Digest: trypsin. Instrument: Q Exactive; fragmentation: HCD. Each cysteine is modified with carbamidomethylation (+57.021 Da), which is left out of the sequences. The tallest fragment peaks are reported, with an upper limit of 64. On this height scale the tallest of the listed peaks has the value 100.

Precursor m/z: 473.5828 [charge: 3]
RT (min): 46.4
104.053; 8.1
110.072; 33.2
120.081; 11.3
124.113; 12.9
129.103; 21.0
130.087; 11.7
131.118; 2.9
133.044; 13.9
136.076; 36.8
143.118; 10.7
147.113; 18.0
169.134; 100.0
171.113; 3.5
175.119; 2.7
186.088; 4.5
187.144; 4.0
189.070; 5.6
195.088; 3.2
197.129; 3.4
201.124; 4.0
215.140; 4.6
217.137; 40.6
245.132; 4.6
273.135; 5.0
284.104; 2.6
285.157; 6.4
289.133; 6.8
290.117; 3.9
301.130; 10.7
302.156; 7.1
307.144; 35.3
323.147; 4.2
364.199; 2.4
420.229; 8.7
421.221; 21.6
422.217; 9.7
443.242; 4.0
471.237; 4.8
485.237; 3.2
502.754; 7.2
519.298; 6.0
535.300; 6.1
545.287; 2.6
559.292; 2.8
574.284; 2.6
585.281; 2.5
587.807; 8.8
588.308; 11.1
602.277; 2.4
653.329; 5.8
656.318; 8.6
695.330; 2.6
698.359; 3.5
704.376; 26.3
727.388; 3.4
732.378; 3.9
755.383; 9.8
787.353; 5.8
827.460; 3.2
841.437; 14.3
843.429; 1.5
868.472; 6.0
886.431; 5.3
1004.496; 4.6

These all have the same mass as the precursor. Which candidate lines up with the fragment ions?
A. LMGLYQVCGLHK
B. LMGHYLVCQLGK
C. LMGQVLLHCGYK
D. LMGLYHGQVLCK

The answer is LMGLYHGQVLCK, option D.

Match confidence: secure
Labelled peaks:
104.053	Imm-M
110.072	Imm-H
129.103	y1-H2O
130.087	y1-NH3
133.044	Imm-C(cam)
136.076	Imm-Y
143.118	internal GL-CO
147.113	y1
171.113	internal GL
186.088	internal GQ
189.070	internal MG
195.088	internal HG
217.137	a2
245.132	b2
273.135	internal YH-CO
285.157	internal GQV
289.133	y2-H2O
290.117	y2-NH3
301.130	internal YH
302.156	b3
307.144	y2
323.147	internal HGQ
420.229	y3
421.221	y7(2+)
422.217	internal HGQV
471.237	internal GLYH
502.754	y8(2+)
519.298	y4
559.292	y9(2+)
587.807	y10(2+)
588.308	y10(2+) iso1
653.329	y11(2+)
704.376	y6
841.437	y7
1004.496	y8